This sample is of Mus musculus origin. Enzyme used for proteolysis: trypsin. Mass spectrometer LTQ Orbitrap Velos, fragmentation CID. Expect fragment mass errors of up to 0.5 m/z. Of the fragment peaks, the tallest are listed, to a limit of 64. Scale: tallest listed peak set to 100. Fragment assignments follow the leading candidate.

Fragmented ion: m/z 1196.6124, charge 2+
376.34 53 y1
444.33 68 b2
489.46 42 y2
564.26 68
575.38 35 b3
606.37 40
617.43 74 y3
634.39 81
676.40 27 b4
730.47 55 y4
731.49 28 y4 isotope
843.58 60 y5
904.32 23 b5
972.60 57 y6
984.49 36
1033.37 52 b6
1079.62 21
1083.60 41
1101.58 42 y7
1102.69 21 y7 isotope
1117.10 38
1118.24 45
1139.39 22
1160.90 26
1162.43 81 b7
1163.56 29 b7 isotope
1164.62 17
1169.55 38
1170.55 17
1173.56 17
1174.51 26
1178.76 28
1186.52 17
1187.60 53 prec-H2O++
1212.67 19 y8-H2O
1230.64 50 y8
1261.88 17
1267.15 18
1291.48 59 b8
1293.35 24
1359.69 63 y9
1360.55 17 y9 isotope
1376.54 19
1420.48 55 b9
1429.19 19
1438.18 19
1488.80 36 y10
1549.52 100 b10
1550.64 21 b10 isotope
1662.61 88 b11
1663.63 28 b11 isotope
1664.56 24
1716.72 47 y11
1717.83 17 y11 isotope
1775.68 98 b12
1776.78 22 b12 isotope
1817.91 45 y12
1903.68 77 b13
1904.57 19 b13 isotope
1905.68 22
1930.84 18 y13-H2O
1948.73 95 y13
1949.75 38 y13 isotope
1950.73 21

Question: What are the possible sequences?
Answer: (+229.16)-VDMTC(+125.05)EEEEELLQLK(+229.16), secure

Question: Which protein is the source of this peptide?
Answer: Peptidyl-prolyl cis-trans isomerase FKBP8 (Fkbp8, O35465), residues 247 to 261.